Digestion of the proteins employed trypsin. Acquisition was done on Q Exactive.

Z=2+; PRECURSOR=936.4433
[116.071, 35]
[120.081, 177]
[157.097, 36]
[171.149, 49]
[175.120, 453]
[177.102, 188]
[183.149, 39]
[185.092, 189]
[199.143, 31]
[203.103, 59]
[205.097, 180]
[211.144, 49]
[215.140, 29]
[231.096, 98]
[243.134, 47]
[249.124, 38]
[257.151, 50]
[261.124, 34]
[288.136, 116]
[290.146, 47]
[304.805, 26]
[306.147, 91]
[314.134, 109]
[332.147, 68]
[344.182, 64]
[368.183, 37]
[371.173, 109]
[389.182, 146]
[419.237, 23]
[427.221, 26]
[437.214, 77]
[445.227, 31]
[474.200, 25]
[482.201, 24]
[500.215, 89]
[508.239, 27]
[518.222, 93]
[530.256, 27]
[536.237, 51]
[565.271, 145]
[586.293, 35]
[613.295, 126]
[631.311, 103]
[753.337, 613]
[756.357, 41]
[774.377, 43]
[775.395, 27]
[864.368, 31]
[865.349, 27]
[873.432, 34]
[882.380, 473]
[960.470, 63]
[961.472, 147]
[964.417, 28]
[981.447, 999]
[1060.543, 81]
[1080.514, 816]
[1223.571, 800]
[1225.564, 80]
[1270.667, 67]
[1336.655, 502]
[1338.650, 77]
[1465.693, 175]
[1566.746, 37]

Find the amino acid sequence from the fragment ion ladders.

A neutral mass of 1870.872 Da follows from the precursor at m/z 936.4433 with charge 2+.

y series, C-terminal end first, starting from the mass of water plus a proton (19.018):
y1 175.120: +156.102 = R
y2 290.146: +115.026 = D
y3 437.214: +147.068 = F
y4 565.271: +128.057 = Q
y6 753.337: +188.066 = a gap, perhaps G + M, or S + T
y7 882.380: +129.043 = E
y8 981.447: +99.067 = V
y9 1080.514: +99.067 = V
y10 1223.571: +143.057 = E(+14.02)
y11 1336.655: +113.084 = L/I
y12 1465.693: +129.038 = E
y13 1566.746: +101.053 = T
Last y ion to MH+: 305.13 = a gap that this step does not resolve

The b series is read from the N-terminus and starts from a proton (1.007):
b2 205.097: +204.090 = a gap, perhaps F + G
b3 306.147: +101.050 = T
b5 536.237: +230.090 = a gap, perhaps E + T, or M + V

These singly charged ions give only part of the sequence: (204.090 Da)TTELE[Methyl]VVE(188.066 Da)QFDR. L = Leu or Ile.

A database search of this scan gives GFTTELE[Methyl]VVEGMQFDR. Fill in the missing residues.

Gap 204.090 -> GF (204.090)
Gap 188.066 -> GM (188.062)
The whole peptide comes to 1870.877 Da, against 1870.872 measured.

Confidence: 0.90
Interpreted peaks: immonium F 120.081 | int(VV-CO) 171.149 | y1 175.120 | a2 177.102 | int(TT-H2O) 185.092 | int(VV) 199.143 | int(TT) 203.103 | b2 205.097 | int(EL-CO) 215.140 | int(TE) 231.096 | int(EL) 243.134 | int(FT) 249.124 | int(LE[Methyl]) 257.151 | b3-H2O 288.136 | y2 290.146 | b3 306.147 | int(TTE-H2O) 314.134 | int(TTE) 332.147 | int(TEL) 344.182 | b4-H2O 389.182 | y3 437.214 | int(TTEL) 445.227 | a5 508.239 | b5-H2O 518.222 | b5 536.237 | y4 565.271 | b6-H2O 631.311 | y6 753.337 | y7-H2O 864.368 | y7-NH3 865.349 | b8-H2O 873.432 | y7 882.380 | y8-NH3 964.417 | y8 981.447 | y9 1080.514 | y10 1223.571 | y11 1336.655 | y12 1465.693 | y13 1566.746